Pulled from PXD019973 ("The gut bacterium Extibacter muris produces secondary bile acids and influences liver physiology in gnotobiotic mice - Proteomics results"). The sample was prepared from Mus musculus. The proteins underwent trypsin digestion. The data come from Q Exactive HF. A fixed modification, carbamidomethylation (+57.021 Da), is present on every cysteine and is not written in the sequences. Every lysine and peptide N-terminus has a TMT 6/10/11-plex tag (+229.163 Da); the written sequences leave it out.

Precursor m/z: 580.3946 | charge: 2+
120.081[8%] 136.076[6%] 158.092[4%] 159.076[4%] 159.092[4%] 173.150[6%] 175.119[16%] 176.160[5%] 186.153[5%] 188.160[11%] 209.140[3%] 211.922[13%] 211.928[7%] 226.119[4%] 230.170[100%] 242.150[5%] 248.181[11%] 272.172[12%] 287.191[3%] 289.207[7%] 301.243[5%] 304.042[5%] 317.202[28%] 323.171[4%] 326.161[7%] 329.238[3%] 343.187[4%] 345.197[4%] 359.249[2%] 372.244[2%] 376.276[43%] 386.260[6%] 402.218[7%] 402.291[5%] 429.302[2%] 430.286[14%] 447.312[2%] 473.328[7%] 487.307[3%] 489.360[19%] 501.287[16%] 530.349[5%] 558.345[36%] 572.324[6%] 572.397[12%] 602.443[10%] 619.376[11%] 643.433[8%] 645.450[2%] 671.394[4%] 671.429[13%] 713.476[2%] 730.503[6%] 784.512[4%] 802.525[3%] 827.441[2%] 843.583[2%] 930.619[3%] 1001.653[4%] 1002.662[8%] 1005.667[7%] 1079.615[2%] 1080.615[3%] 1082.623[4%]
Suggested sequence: SLGALIK
ID confidence: tentative
Not ruled out: SLGLAIK (doubtful)
Two adjacent residues could be the other way round.
Neutral mass: 1158.775 Da
Fragment annotation (top candidate):
mz,ion
230.170,tag ion
242.150,int. LGA
289.207,a1
317.202,b1
359.249,y1-NH3
376.276,y1
402.291,a2
430.286,b2
487.307,b3
489.360,y2
530.349,a4
558.345,b4
602.443,y3
643.433,a5
671.429,b5
713.476,y5-NH3
730.503,y5
784.512,b6
843.583,y6